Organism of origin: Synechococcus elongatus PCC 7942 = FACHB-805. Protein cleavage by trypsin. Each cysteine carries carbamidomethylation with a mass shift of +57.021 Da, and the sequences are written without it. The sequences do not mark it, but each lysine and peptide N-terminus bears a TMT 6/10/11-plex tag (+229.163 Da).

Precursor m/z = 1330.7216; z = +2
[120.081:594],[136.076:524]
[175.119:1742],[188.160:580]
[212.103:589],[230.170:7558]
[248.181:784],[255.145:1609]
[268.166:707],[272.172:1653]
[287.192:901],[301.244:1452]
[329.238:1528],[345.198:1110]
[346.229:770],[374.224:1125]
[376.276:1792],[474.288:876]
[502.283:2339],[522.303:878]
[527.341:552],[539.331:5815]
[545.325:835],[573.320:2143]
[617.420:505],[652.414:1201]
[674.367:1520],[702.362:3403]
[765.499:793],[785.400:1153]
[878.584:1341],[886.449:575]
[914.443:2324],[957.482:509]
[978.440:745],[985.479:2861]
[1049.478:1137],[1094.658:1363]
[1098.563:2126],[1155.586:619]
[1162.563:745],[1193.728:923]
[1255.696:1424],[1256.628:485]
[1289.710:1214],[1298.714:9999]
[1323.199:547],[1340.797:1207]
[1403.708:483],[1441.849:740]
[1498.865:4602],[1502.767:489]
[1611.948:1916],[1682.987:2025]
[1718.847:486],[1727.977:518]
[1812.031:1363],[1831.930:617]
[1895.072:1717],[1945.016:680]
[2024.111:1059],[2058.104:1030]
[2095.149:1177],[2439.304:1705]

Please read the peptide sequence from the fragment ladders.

Charge 2+ and m/z 1330.7216 put the neutral mass of the precursor at 2659.429 Da.

y ions in order from the C-terminus, measured from water plus a proton (19.018):
y1 175.119: +156.101 = R
y2 272.172: +97.053 = P
y(n) 539.331: +267.159 = residues left unassigned
y(n) 652.414: +113.083 = L/I
y(n) 765.499: +113.085 = L/I
y(n) 878.584: +113.085 = L/I
y(n) 1094.658: +216.074 = perhaps D + T, or E + S (order unknown)
y(n) 1193.728: +99.070 = V
y(n) 1340.797: +147.069 = F
y(n) 1441.849: +101.052 = T
y(n) 1498.865: +57.016 = G
y(n) 1611.948: +113.083 = L/I
y(n) 1682.987: +71.039 = A
y(n) 1812.031: +129.044 = E
Last y ion to MH+: 848.40 = residues left unassigned

b ions: N-terminus first, starting mass one proton (1.007):
b1 287.192: +286.185 = G with the terminal +229.16
b2 374.224: +87.032 = S
b3 502.283: +128.059 = Q
b4 573.320: +71.037 = A
b5 702.362: +129.042 = E
b7 978.440: +276.078 = perhaps E + M(+15.99) (order unknown)
b8 1049.478: +71.038 = A
b9 1162.563: +113.085 = L/I

Joining the ladders at b 702.362 and y 1812.031: 147.05 = M(+15.99)

These singly charged ions give only part of the sequence: GSQAEM(ox)EALGTFV[216.074 Da]LLL[267.159 Da]PR. Each L may be isoleucine.

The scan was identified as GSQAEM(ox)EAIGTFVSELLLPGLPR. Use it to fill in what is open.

Gap 216.074 -> SE (216.075)
Gap 267.159 -> PGL (267.158)
The peptide's calculated mass is 2659.409 Da.

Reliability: near certain
Fragment annotation:
120.081 imm(F)
175.119 y1
230.170 cleaved tag
255.145 y2-NH3
268.166 int LPG
272.172 y2
287.192 b1
346.229 a2
374.224 b2
474.288 a3
502.283 b3
522.303 y5-NH3
539.331 y5
545.325 a4
573.320 b4
652.414 y6
674.367 a5
702.362 b5
765.499 y7
785.400 b6-CH4SO
878.584 y8
914.443 b7-CH4SO
978.440 b7
985.479 b8-CH4SO
1049.478 b8
1094.658 y10
1098.563 b9-CH4SO
1155.586 b10-CH4SO
1162.563 b9
1193.728 y11
1256.628 b11-CH4SO
1298.714 parent-CH4SO++
1340.797 y12
1403.708 b12-CH4SO
1441.849 y13
1498.865 y14
1502.767 b13-CH4SO
1611.948 y15
1682.987 y16
1718.847 b15-CH4SO
1812.031 y17
1831.930 b16-CH4SO
1895.072 y18-CH4SO
1945.016 b17-CH4SO
2024.111 y19-CH4SO
2058.104 b18-CH4SO
2095.149 y20-CH4SO